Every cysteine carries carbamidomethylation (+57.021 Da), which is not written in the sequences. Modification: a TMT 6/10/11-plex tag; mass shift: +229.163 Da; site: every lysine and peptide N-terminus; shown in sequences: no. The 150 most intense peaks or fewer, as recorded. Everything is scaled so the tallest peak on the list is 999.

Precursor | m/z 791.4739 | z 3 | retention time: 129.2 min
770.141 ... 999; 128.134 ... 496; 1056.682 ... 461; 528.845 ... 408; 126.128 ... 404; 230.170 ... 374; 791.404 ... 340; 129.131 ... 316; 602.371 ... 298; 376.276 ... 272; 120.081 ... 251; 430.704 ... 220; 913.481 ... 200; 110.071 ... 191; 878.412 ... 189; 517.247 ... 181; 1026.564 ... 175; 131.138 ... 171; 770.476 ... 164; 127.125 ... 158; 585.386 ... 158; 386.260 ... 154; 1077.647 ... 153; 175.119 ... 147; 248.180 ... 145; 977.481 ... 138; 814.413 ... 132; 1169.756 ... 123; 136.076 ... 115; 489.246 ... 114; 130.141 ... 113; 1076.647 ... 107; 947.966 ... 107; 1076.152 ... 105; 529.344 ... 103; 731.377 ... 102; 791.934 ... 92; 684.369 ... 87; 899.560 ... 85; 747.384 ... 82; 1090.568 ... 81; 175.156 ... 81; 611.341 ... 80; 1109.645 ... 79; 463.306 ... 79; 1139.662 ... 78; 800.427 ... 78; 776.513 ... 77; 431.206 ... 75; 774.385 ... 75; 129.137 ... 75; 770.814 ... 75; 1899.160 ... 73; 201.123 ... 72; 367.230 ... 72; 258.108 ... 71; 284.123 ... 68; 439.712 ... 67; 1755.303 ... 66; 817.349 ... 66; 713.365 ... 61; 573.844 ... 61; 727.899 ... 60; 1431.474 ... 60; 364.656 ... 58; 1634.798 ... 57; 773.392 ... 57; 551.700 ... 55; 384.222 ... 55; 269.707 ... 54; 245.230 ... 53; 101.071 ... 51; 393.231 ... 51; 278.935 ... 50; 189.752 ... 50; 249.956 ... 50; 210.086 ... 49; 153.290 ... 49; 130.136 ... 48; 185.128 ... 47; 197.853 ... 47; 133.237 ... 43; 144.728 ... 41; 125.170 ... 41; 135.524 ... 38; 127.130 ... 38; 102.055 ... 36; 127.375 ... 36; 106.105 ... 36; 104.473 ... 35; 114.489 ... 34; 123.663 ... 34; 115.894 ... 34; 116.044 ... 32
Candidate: GDDITM(+15.99)VLILPKPEK (confidence 99%)
Modifications: oxidation on M6
Theoretical neutral mass: 2371.4005 Da
Precursor mass error: -0.3 ppm
Explained intensity: 57%
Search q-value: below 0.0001
Neutral mass: 2371.400 Da
Fragment annotation: 102.055 [Imm-E], 126.128 [reporter ion], 127.125 [reporter ion], 127.130 [reporter ion], 128.134 [reporter ion], 129.131 [reporter ion], 129.137 [reporter ion], 130.136 [reporter ion], 130.141 [reporter ion], 131.138 [reporter ion], 230.170 [intact tag], 376.276 [y1], 489.246 [a3], 517.247 [b3], 528.845 [y5(2+)], 529.344 [y5(2+) iso1], 585.386 [y6(2+)], 602.371 [y3], 713.365 [b5-H2O], 731.377 [b5], 770.141 [p-CH4SO(3+)], 770.476 [p-CH4SO(3+) iso1], 770.814 [p-CH4SO(3+) iso2], 814.413 [b6-CH4SO], 878.412 [b6], 913.481 [b7-CH4SO], 977.481 [b7], 1026.564 [b8-CH4SO], 1056.682 [y5], 1090.568 [b8], 1169.756 [y6]

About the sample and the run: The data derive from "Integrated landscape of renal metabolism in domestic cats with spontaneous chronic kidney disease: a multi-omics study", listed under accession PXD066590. The sample was taken from Felis catus. Sample conditions: material: kidney medulla. The digesting enzyme was trypsin. MS/MS acquired on Orbitrap Fusion Lumos.